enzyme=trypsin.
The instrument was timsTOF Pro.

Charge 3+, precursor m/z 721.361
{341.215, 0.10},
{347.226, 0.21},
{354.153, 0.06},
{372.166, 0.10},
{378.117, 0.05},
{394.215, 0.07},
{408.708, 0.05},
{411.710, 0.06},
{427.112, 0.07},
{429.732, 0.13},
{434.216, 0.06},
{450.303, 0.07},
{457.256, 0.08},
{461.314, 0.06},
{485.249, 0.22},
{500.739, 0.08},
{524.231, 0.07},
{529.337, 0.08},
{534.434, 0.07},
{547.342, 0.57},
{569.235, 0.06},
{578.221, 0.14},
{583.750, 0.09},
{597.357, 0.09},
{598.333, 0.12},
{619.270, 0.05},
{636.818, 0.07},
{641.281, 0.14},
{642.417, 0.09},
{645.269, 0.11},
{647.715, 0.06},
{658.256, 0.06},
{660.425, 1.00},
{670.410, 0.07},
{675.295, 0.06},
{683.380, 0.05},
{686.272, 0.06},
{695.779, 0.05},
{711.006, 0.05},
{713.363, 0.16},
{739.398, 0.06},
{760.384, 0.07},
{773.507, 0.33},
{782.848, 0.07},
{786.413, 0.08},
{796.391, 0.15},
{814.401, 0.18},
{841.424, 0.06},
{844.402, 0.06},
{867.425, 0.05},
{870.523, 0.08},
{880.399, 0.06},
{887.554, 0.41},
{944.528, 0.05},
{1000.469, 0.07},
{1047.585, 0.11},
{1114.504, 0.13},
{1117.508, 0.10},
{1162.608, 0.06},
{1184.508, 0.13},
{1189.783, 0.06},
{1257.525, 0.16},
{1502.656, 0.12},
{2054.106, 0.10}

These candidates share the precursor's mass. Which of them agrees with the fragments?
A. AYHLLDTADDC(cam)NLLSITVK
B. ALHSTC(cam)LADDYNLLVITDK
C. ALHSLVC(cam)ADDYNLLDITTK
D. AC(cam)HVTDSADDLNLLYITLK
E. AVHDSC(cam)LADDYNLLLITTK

A; AYHLLDTADDC(cam)NLLSITVK. How many b and y ions match? 15 for A, 0 for B, 0 for C, 0 for D and 0 for E.

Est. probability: 99%
Matched peaks: y6 (660.425), y5 (547.342), y8 (887.554), y7 (773.507), b4 (485.249), y3 (347.226), b7 (814.401), b11-H2O (1257.525), b6 (713.363), b7-H2O (796.391), b5 (598.333), b13 (1502.656), y9 (1047.585), b3 (372.166), internal NLL (341.215), y6-H2O (642.417), y5-H2O (529.337), a7 (786.413), b9²⁺ (500.739), a4 (457.256), y8-NH3 (870.523), b9 (1000.469), y10 (1162.608), b12-H2O²⁺ (686.272), b8-H2O²⁺ (434.216), b3-H2O (354.153), b8-H2O (867.425)